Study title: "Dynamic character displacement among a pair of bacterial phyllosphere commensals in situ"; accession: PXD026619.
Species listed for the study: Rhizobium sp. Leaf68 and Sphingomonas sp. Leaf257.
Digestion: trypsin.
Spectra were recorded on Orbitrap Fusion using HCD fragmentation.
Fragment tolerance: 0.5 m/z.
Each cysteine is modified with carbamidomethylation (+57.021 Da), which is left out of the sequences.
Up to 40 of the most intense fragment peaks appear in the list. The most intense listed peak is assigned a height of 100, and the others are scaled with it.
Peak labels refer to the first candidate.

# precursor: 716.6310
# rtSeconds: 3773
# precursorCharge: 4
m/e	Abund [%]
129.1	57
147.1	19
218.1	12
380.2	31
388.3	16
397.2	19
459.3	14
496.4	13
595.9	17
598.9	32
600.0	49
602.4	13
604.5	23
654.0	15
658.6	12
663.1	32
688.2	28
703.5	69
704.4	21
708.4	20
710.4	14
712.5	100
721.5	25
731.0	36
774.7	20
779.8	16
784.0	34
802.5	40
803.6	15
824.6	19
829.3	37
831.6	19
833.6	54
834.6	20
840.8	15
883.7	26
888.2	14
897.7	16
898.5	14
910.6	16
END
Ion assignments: 147.1: y1, 218.1: y2, 388.3: y4, 602.4: y6, 703.5: y7, 802.5: y8, 600.0: y12^2, 779.8: y15^2, 829.3: y16^2, 897.7: y17^2, 598.9: y17^3, 731.0: y21^3, 883.7: y25^3, 459.3: b4, 604.5: b11^2, 654.0: b12^2, 784.0: b14^2, 833.6: b15^2, 910.6: b17^2, 688.2: b19^3, 129.1: y1-18, 824.6: b15-18^2, 712.5: precursor-18^4, 704.4: y7 13C, 803.6: y8 13C
Rank 1: NTKDNTPSVLHVEMVPGNKVTVDVAAK
Certainty: firm
Modifications: none; Theoretical neutral mass: 2862.4909 Da; Mass error: +1.4 ppm; Share of listed intensity explained: 73%; Observed mass: 2862.495 Da; Residues the ladder does not order: N1-T2, K3-D4, N5-T6, P7-L10, E13-M14, P16-G17, N18-K19, V22-D23, V24-A25